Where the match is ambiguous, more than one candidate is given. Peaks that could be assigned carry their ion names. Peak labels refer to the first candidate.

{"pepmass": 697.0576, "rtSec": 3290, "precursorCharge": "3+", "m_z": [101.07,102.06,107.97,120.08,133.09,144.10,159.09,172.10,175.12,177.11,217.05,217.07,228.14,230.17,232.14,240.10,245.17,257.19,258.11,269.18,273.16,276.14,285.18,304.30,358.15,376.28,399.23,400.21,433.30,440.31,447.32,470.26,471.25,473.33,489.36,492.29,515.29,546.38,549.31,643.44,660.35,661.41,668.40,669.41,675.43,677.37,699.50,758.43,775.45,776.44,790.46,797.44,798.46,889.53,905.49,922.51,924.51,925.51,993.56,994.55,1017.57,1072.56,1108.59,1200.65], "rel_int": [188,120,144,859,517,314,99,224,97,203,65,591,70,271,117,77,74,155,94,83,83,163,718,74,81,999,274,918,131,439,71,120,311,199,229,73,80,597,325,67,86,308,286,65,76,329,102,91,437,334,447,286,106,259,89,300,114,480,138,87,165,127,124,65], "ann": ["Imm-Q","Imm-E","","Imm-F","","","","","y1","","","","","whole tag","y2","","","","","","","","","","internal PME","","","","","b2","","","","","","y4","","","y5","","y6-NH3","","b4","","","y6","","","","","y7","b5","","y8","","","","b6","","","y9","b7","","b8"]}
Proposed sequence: [+229.1629]-PLPMEQFQVIQGFIGR [99%]
PTMs: a TMT 6/10/11-plex tag on the N-terminus
Calculated monoisotopic mass: 2088.1393 Da
Error: +5.6 ppm
Matched intensity: 34%
Bonds covered: 12 of 15
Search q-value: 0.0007

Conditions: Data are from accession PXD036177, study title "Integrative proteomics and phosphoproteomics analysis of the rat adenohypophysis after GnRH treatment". Sample origin: Rattus norvegicus. Sample conditions: material: adenohypophysis; multiplexed conditions: negative control and GnRH (gonadorelin) treated. Enzyme used for proteolysis: trypsin. Instrument: Q Exactive HF; fragmentation: HCD.